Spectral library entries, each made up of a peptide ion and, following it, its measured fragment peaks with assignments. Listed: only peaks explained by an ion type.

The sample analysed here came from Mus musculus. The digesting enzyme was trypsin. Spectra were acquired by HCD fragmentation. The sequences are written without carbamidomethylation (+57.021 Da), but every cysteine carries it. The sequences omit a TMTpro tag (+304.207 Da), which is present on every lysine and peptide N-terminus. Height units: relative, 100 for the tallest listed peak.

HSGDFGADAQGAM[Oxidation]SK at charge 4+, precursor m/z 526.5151
{120.080, 3.6} (F immonium)
{187.071, 3.0} (internal AD)
{221.640, 3.9} (b1^2)
{260.674, 7.6} (y2-H2O^2)
{293.667, 2.6} (b3^2)
{305.213, 8.9} (whole tag)
{311.198, 2.3} (y3-CH4SO^2)
{342.174, 3.2} (b4-H2O^2)
{343.196, 2.3} (y3^2)
{351.180, 25.7} (b4^2)
{414.277, 2.6} (a1)
{424.713, 11.2} (b5^2)
{442.272, 12.6} (b1)
{444.218, 5.0} (b6-H2O^2)
{451.319, 21.4} (y1)
{453.224, 40.9} (b6^2)
{479.738, 3.5} (b7-H2O^2)
{488.743, 23.5} (b7^2)
{520.339, 4.6} (y2-H2O)
{529.304, 3.4} (b2)
{537.250, 8.4} (b8-H2O^2)
{538.350, 38.1} (y2)
{546.256, 100.0} (b8^2)
{581.774, 18.0} (b9^2)
{621.387, 9.3} (y3-CH4SO)
{645.803, 6.5} (b10^2)
{665.803, 2.5} (b11-NH3^2)
{674.314, 12.5} (b11^2)
{685.384, 9.0} (y3)
{701.351, 9.2} (b4)
{749.445, 4.4} (y5-CH4SO)
{848.416, 2.3} (b5)
{905.441, 2.5} (b6)
{976.478, 2.3} (b7)
{1091.503, 2.4} (b8)
{1162.546, 4.2} (b9)
Match confidence: 99%